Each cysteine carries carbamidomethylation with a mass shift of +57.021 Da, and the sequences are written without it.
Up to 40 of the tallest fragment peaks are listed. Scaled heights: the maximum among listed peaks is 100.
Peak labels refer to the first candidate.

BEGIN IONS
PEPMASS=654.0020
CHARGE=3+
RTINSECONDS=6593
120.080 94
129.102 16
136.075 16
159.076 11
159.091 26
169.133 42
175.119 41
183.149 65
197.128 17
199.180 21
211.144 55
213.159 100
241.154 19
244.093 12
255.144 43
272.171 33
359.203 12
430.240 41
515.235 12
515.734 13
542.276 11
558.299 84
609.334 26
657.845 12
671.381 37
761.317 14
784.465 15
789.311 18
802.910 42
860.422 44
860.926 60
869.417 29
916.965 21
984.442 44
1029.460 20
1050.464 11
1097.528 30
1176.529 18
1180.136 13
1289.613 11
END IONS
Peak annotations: y1 (175.12); y2 (272.17); y3 (359.20); y4 (430.24); y5 (558.30); y6 (671.38); y7 (784.47); y13++ (802.91); y14++ (860.42); y15++ (916.97); b2 (241.15); b8 (1029.46); b8++ (515.24); b9 (1176.53); b10 (1289.61); y2-NH3 (255.14); y11-NH3++ (657.85); a2 (213.16); int. AS (159.08); Imm-F (120.08); Imm-W (159.09); b8++ isotope (515.73); y14++ isotope (860.93)
Match: [+26.0157]-TLDSWRDEFLIQASPR [80%]

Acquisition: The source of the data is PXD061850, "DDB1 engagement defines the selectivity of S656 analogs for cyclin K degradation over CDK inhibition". Organism of origin: Homo sapiens. Sample conditions: strain: OCI-AML5; material: cells. The proteins underwent trypsin digestion. The instrument was Q Exactive HF, and the fragmentation method was HCD.